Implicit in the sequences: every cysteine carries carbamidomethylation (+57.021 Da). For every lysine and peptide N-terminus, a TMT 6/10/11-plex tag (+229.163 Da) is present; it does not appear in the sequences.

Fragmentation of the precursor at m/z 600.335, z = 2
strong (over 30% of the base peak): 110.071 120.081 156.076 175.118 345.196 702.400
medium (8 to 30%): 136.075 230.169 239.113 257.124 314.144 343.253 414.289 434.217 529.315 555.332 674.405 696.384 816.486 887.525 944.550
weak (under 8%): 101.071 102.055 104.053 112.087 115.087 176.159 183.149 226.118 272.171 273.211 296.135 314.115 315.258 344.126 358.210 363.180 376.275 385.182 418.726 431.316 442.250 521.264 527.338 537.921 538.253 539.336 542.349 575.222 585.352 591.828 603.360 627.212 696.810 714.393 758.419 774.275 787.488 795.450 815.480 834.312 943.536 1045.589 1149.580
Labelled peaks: 156.076 [y1] | 257.124 [y2] | 314.144 [y3] | 385.182 [y4] | 758.419 [y7] | 345.196 [b1] | 442.250 [b2] | 555.332 [b3] | 702.400 [b4] | 815.480 [b5] | 943.536 [b7] | 239.113 [y2-H2O] | 296.135 [y3-H2O] | 527.338 [a3] | 674.405 [a4] | 787.488 [a5] | 358.210 [internal-PLF] | 110.071 [imm. H] | 120.081 [imm. F] | 230.169 [whole tag]
ID: DPLFLAGTH
Confidence: almost certain
Modifications: only the fixed ones
Calculated mass: 1198.6549 Da
Matched intensity: 57%
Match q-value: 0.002
Observed mass: 1198.655 Da

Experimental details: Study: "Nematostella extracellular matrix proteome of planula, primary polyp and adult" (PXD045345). The sample was obtained from Nematostella vectensis. Sample details: material: decellularized mesoglea (extracellular matrix). The digestion used trypsin. Instrument: Q Exactive.